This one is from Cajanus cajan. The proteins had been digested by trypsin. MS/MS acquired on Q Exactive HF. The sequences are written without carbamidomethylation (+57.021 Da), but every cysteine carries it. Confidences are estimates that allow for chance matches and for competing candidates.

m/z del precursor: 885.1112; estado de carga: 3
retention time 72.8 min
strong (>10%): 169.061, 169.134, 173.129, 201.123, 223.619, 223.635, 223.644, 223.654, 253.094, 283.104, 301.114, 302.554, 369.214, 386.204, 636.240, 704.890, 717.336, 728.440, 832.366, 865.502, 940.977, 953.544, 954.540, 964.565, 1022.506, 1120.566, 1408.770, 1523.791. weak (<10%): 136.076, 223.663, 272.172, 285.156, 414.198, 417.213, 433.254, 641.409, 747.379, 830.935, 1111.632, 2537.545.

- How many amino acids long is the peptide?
  Number of residues: 23.

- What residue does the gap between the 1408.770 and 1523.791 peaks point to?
  The two peaks differ by 115.021; this matches aspartate (D), residue mass 115.027.

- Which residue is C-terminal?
  Arginine, i.e. R.

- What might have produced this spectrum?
  EGNLPVYGYHDPEAFVHSIQKPR
Confidence: very high

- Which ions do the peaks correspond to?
  1408.77: y12; 1120.57: y19++; 865.50: y7; 301.11: b3; 283.10: b3-H2O; 704.89: y12++; 728.44: y6; 1022.51: y17++; 169.06: b2-H2O; 201.12: SI internal; 1523.79: y13; 940.98: y16++; 386.20: a4; 717.34: PVYGYH internal; 253.09: HD internal; 964.57: y8; 173.13: SI-CO internal; 417.21: PVYG internal; 433.25: y7++; 830.94: y14++; 136.08: Y immonium; 272.17: y2; 641.41: y5; 1111.63: y9; 285.16: GNL internal; 414.20: b4

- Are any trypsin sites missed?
  No site was missed.

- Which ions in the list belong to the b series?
  b3 and b4.